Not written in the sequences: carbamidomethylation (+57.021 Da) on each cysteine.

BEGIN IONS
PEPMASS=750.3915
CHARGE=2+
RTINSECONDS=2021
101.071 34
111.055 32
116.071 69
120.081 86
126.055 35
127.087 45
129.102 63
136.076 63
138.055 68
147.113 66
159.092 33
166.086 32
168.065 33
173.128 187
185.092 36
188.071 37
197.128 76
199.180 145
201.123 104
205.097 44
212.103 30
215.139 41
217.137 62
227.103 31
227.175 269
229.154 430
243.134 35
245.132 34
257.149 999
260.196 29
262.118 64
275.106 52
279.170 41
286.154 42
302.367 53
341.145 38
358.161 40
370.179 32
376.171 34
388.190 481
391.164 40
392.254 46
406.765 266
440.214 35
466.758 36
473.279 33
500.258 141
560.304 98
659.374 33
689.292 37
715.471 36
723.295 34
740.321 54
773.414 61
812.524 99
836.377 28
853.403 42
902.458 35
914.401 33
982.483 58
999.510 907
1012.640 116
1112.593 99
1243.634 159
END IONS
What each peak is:
mz,ion
147.113,y1
260.196,y2
560.304,y5
659.374,y6
773.414,y7
902.458,y8
999.510,y9
500.258,y9++
1112.593,y10
1243.634,y11
257.149,b2
388.190,b3
129.102,y1-H2O
982.483,y9-NH3
370.179,b3-H2O
229.154,a2
215.139,internal EI-CO
217.137,internal ML-CO
227.103,internal PE
243.134,internal EI
245.132,internal ML
275.106,internal E(+14.02)M
341.145,internal PEN
440.214,internal PENV
Leading candidate: IE(+14.02)MLPENVGNEIK (good, 90%)
Chemical formula: C65H110N16O22S
Calculated mass: 1498.7701 Da
Mass error: -1.1 ppm
Bonds covered: 9 of 12
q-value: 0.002
Protein: Large ribosomal subunit protein bL21 (rplU, Q5ZS68)
Measured neutral mass: 1498.768 Da

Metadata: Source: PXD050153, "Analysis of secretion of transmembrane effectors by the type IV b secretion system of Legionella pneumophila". Sample from Legionella pneumophila. Digested with trypsin. Fragment spectra were generated by HCD and measured on Q Exactive.